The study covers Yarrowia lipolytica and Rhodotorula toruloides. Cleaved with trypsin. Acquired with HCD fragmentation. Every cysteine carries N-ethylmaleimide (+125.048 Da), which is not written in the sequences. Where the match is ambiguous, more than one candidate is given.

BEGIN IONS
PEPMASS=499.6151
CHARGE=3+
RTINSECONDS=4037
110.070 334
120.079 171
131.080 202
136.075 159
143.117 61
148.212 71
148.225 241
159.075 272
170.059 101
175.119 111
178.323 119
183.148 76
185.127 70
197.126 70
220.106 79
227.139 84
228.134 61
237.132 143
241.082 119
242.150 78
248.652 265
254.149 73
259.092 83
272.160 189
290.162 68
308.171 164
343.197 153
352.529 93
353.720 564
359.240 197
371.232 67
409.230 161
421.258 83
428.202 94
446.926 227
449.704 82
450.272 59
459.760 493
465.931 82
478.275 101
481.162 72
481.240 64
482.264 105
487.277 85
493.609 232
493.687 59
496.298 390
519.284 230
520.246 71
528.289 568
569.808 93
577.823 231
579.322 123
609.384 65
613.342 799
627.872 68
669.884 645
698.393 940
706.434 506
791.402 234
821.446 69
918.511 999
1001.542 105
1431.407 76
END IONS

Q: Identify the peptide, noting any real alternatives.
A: {"TGLAVHPDPLHALR": "99%"}

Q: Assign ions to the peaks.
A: immonium H at 110.070; a2 at 131.080; b2 at 159.075; y1 at 175.119; int(LA) at 185.127; int(VH) at 237.132; int(GLA) at 242.150; y4^2 at 248.652; b3-H2O at 254.149; b3 at 272.160; b6^2 at 290.162; int(AVH) at 308.171; b4 at 343.197; y6^2 at 353.720; y3 at 359.240; y11^3 at 409.230; y12^3 at 446.926; y8^2 at 459.760; y13^3 at 465.931; precursor-H2O^3 at 493.609; y4 at 496.298; y9-H2O^2 at 519.284; y9^2 at 528.289; b11^2 at 569.808; y10^2 at 577.823; b6 at 579.322; y5 at 609.384; y11^2 at 613.342; y12^2 at 669.884; y13^2 at 698.393; y6 at 706.434; b8 at 791.402; y8 at 918.511; b10 at 1001.542